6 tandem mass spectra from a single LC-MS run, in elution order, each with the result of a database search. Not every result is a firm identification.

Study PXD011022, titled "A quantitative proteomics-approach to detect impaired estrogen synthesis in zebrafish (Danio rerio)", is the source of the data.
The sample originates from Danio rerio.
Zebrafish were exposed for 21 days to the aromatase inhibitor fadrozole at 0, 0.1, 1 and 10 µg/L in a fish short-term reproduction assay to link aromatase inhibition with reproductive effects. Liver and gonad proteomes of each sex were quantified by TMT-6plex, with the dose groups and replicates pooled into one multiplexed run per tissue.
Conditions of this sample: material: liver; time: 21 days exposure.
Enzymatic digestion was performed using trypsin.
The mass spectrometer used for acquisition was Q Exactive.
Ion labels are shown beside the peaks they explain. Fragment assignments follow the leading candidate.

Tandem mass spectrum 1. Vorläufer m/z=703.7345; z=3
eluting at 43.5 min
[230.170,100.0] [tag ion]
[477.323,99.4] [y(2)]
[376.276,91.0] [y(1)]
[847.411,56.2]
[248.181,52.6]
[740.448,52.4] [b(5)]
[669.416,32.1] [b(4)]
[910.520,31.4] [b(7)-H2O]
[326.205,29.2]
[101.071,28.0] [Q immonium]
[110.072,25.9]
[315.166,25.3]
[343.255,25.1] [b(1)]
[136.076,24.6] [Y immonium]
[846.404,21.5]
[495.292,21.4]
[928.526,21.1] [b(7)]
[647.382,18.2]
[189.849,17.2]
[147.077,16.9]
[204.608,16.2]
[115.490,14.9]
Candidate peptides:
* [TMT6plex]-LPTQASTLYSNNITK[TMT6plex] | good, 90%
Modified residues: a TMT 6/10/11-plex tag on the N-terminus and a TMT 6/10/11-plex tag on K15
Molecular formula: C88[13C]8H159N21[15N]2O29
Precursor mass error: -3.1 ppm
Matched intensity: 62%
Protein's organism: Danio rerio

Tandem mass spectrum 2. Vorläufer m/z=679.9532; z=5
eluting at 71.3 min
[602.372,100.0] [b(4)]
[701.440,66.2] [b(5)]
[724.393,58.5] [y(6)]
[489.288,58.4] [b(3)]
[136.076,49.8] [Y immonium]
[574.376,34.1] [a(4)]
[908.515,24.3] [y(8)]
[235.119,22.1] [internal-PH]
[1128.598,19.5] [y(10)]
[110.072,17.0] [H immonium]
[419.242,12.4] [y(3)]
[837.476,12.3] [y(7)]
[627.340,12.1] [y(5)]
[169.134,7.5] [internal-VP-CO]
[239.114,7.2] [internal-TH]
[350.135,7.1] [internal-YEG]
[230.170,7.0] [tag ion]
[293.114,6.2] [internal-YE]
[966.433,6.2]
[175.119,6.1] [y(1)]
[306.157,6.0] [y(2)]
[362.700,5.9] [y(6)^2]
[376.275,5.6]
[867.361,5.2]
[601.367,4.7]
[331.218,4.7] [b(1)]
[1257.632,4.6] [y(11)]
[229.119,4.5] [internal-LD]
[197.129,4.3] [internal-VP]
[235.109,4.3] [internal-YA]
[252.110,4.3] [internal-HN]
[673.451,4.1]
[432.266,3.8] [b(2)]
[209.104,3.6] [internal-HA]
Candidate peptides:
* [TMT6plex]-TTGIVLDAGDGVTHNVPVYEGYALPHAIMR | good, 90%
Modified residues: a TMT 6/10/11-plex tag on the N-terminus
Molecular formula: C149[13C]4H240N39[15N]O45S
Precursor mass error: -7.4 ppm
Matched intensity: 96%

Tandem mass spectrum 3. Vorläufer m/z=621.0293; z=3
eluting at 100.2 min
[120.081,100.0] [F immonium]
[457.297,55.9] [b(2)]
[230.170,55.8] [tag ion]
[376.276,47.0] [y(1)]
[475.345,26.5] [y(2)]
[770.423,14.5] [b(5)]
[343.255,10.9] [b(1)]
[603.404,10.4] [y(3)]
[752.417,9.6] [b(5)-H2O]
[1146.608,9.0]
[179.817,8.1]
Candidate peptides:
* [TMT6plex]-INPESIFDIQVK[TMT6plex] | firm, 99%
Modified residues: a TMT 6/10/11-plex tag on the N-terminus and a TMT 6/10/11-plex tag on K12
Molecular formula: C80[13C]8H143N17[15N]2O24
Precursor mass error: -5.5 ppm
Matched intensity: 95%
Protein's organism: Danio rerio

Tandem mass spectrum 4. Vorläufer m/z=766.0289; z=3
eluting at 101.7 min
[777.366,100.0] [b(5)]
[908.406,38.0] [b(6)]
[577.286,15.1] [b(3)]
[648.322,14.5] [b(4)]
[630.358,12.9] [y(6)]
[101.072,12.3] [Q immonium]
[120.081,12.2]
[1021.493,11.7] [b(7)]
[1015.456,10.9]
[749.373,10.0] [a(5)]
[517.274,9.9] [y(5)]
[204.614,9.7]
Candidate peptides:
* [TMT6plex]-SMEAEMIQMQEELAAAER | good, 90%
Modified residues: a TMT 6/10/11-plex tag on the N-terminus
Molecular formula: C91[13C]4H159N24[15N]O34S3
Precursor mass error: -4.3 ppm
Matched intensity: 87%
Protein's organism: Danio rerio

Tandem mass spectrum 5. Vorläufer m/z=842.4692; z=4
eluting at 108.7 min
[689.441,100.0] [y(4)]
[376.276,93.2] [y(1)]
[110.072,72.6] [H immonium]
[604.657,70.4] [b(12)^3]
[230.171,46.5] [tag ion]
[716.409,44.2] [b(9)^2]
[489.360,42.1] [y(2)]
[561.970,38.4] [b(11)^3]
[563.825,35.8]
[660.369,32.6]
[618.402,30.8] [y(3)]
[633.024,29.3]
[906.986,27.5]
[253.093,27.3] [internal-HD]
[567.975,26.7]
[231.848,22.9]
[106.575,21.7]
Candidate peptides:
* [TMT6plex]-K[TMT6plex]LEGDSTELHDQIAELQAQIAELK[TMT6plex] | good, 90%
Modified residues: a TMT 6/10/11-plex tag on the N-terminus, a TMT 6/10/11-plex tag on K1 and a TMT 6/10/11-plex tag on K24
Molecular formula: C139[13C]12H251N34[15N]3O48
Precursor mass error: -5.2 ppm
Matched intensity: 74%
Protein's organism: Danio rerio

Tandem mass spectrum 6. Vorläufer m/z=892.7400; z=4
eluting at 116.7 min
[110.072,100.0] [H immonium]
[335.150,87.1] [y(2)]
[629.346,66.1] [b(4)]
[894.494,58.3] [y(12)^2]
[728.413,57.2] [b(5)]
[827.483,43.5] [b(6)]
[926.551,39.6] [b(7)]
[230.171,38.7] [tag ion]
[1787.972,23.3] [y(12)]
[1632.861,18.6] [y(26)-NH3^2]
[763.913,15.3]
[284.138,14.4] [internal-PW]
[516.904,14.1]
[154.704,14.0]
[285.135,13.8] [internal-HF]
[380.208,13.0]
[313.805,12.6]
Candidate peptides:
* [TMT6plex]-GVQDVVVGEGTHFLIPWVQK[TMT6plex]PIIFDC[Carbamidomethyl]R | tentative, 60%
* something unlisted | tentative, 40%